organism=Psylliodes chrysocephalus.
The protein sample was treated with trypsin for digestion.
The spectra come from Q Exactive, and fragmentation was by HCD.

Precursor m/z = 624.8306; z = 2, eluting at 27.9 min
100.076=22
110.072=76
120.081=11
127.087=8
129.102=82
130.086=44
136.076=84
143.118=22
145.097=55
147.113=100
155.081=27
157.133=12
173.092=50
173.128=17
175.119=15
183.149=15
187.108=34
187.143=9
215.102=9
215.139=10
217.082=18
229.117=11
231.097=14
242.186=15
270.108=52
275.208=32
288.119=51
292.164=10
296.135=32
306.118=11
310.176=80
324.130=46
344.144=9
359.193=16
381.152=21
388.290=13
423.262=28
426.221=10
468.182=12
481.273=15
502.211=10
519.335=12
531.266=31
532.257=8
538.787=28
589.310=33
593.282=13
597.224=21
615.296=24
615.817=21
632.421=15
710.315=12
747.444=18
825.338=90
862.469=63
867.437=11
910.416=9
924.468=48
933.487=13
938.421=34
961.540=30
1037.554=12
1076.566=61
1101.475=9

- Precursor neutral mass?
  M = (m/z − 1.00728) × 2 = 1247.647 Da.

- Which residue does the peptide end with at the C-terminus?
  Lysine, i.e. K.

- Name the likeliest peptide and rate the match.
  * ATDVDDLMLKK (99%)

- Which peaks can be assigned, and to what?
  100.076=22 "unassigned"
110.072=76 "unassigned"
120.081=11 "unassigned"
127.087=8 "unassigned"
129.102=82 "y1-H2O"
130.086=44 "y1-NH3"
136.076=84 "unassigned"
143.118=22 "unassigned"
145.097=55 "a2"
147.113=100 "y1"
155.081=27 "b2-H2O"
157.133=12 "unassigned"
173.092=50 "b2"
173.128=17 "unassigned"
175.119=15 "unassigned"
183.149=15 "unassigned"
187.108=34 "unassigned"
187.143=9 "unassigned"
215.102=9 "unassigned"
215.139=10 "unassigned"
217.082=18 "unassigned"
229.117=11 "unassigned"
231.097=14 "unassigned"
242.186=15 "unassigned"
270.108=52 "b3-H2O"
275.208=32 "y2"
288.119=51 "b3"
292.164=10 "unassigned"
296.135=32 "unassigned"
306.118=11 "unassigned"
310.176=80 "unassigned"
324.130=46 "unassigned"
344.144=9 "int(DDL)"
359.193=16 "unassigned"
381.152=21 "unassigned"
388.290=13 "y3"
423.262=28 "unassigned"
426.221=10 "unassigned"
468.182=12 "unassigned"
481.273=15 "y8²⁺"
502.211=10 "b5"
519.335=12 "y4"
531.266=31 "unassigned"
532.257=8 "unassigned"
538.787=28 "y9²⁺"
589.310=33 "y10²⁺"
593.282=13 "unassigned"
597.224=21 "unassigned"
615.296=24 "unassigned"
615.817=21 "unassigned"
632.421=15 "y5"
710.315=12 "unassigned"
747.444=18 "y6"
825.338=90 "unassigned"
862.469=63 "y7"
867.437=11 "unassigned"
910.416=9 "unassigned"
924.468=48 "unassigned"
933.487=13 "unassigned"
938.421=34 "unassigned"
961.540=30 "y8"
1037.554=12 "unassigned"
1076.566=61 "y9"
1101.475=9 "unassigned"

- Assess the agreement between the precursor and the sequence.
  The computed m/z is 624.8288; the error is therefore +2.8 ppm.

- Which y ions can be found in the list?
  y1, y2, y3, y4, y5, y6, y7, y8, y9 and y10.

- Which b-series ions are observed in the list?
  b2, b3 and b5.